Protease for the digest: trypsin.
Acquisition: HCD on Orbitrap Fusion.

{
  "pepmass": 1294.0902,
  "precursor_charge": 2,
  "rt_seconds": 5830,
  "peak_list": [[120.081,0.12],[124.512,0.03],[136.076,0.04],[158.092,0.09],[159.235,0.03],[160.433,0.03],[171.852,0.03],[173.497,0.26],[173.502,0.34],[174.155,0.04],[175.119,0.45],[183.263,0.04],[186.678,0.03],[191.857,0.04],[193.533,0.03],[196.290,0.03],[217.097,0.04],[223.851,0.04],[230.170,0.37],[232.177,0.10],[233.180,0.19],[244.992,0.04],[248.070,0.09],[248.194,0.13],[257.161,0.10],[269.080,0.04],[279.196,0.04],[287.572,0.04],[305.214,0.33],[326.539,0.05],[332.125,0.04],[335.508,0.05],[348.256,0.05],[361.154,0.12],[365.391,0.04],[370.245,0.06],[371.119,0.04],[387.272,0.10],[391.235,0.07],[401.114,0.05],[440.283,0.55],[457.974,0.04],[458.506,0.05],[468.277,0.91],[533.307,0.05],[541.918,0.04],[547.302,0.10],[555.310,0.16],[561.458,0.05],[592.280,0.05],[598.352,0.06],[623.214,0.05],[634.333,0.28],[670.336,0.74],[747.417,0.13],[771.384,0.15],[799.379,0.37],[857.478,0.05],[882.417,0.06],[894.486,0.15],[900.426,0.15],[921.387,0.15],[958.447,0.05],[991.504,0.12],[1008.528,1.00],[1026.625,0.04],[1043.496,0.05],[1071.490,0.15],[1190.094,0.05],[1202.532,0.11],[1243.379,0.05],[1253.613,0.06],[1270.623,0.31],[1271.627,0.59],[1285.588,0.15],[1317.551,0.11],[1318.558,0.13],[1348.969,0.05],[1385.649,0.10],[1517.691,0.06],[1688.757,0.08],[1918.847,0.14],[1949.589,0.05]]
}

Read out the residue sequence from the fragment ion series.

The precursor ion (m/z 1294.0902, charge 2+) has a neutral mass of 2586.166 Da.

From a start of water plus a proton (19.018), the y ions read from the C-terminal end:
y1 175.119: +156.101 = R
y3 387.272: +212.153 = a mass that would fit L/I + V
y4 547.302: +160.030 = C(+57.02)
y5 634.333: +87.031 = S
y6 747.417: +113.084 = L/I
y7 894.486: +147.069 = F
y8 1008.528: +114.042 = N
y10 1270.623: +262.095 = a mass that would fit D + F, or M + M
y11 1385.649: +115.026 = D
Going from the last y ion to the whole peptide (MH+): 1201.52 = residues left unassigned

Reading from the N-terminal end, the b series starts at a proton (1.007):
b1 468.277: +467.270 = Y with the terminal +304.21
b2 555.310: +87.033 = S
b3 670.336: +115.026 = D
b4 799.379: +129.043 = E
b5 900.426: +101.047 = T
b7 1071.490: +171.064 = a mass that would fit G + N
b8 1202.532: +131.042 = M
b9 1317.551: +115.019 = D

Combined: [+304.2071]-YSDET[gap 171.064]MD[gap 262.095]NFLSC[+57.0215][gap 212.153]R. These steps give only the mass of each gap. I and L are not distinguished.

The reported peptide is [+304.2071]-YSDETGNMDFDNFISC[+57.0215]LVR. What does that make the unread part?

The gap of 171.064 is GN, calculated 171.064.
The gap of 262.095 is FD, calculated 262.095.
The gap of 212.153 is LV, calculated 212.152.
Whole peptide: calculated 2586.169 Da, measured 2586.166.

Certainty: 99%
Fragment assignments: imm(F) (120.081); imm(Y) (136.076); y1-17 (158.092); y1 (175.119); int(SC[+57.0215]) (248.070); y2-17 (257.161); intact tag (305.214); int(ISC[+57.0215]) (361.154); y3-17 (370.245); y3 (387.272); a1 (440.283); b1 (468.277); y4 (547.302); b2 (555.310); y5 (634.333); b3 (670.336); y6 (747.417); a4 (771.384); b4 (799.379); b5-18 (882.417); y7 (894.486); b5 (900.426); y8-17 (991.504); y8 (1008.528); a7 (1043.496); b7 (1071.490); b8 (1202.532); y10 (1270.623); p-17^2 (1285.588); b9 (1317.551); b9+i (1318.558); y11 (1385.649)